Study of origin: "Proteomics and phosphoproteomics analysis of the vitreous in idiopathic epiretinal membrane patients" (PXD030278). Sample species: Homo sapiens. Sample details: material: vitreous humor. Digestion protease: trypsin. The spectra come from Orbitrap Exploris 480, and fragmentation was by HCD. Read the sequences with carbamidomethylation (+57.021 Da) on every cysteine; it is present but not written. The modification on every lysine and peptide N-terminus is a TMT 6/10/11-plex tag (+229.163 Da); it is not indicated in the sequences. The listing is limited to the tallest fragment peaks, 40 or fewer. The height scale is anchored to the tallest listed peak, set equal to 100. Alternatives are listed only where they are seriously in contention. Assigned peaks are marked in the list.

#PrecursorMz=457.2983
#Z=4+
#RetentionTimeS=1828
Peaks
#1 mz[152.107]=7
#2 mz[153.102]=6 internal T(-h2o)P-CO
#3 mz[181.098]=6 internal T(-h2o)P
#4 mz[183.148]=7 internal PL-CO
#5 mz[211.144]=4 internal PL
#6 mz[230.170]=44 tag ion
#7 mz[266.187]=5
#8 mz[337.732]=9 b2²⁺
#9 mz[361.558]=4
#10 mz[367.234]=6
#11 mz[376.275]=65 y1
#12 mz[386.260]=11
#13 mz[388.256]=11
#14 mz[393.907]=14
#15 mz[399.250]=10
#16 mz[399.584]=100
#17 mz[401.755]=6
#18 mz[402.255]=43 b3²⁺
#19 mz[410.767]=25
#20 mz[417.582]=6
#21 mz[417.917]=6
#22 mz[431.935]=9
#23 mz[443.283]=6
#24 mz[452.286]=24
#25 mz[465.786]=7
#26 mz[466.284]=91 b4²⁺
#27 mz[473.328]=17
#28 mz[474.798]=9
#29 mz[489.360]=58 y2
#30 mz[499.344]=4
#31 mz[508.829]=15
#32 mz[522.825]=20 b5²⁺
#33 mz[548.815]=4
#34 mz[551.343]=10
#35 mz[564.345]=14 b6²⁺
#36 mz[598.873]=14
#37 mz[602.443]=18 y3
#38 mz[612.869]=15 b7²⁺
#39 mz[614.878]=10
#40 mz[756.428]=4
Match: SKEQLT(-h2o)PLIK (confidence 90%)
PTMs: dehydration on T6
Elemental formula: C76[13C]12H151N16[15N]3O21
Mass error: -0.3 ppm
Explained intensity: 54%
Bond coverage: 8 of 9
Protein: Apolipoprotein A-II (APOA2, P02652)
Taxon: Homo sapiens
Measured neutral mass: 1825.164 Da
Order not fixed by the main ion series: S1-K2